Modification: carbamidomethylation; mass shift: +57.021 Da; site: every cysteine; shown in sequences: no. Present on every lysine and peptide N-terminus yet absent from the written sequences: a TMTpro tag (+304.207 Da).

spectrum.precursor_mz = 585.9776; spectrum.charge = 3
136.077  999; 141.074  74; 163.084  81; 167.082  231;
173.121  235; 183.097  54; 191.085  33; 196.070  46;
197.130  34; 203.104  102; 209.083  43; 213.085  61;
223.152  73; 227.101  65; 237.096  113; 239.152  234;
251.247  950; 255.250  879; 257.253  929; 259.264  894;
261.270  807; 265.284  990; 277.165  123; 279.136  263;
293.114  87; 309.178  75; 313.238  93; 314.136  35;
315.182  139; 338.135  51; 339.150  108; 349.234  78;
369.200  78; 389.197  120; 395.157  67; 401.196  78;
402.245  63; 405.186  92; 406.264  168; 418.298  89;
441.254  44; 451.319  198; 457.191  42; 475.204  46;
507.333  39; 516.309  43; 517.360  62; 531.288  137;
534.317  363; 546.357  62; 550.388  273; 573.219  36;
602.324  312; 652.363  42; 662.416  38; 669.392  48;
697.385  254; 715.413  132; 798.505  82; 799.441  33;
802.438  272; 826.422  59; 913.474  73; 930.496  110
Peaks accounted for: immonium Y (136.077); y3 (402.245); b1 (406.264); b2-H2O (516.309); y4 (531.288); b2 (534.317); y5 (602.324); a3 (669.392); b3 (697.385); y6 (715.413); y7 (802.438); b4 (826.422); y8-NH3 (913.474); y8 (930.496)
Possible peptides:
- TQYEQSLAELNR | 0.99
Formula: C69[13C]7H123N19[15N]2O26; Calculated monoisotopic mass: 1754.9124 Da; Error: -0.8 ppm; Cleavages seen: 9 of 11; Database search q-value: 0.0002; Species: Cricetulus griseus; Precursor neutral mass: 1754.911 Da; Order taken from the database: L10-R12

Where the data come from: Source organism: Cricetulus griseus. Enzyme used for proteolysis: trypsin. Spectra from timsTOF Pro.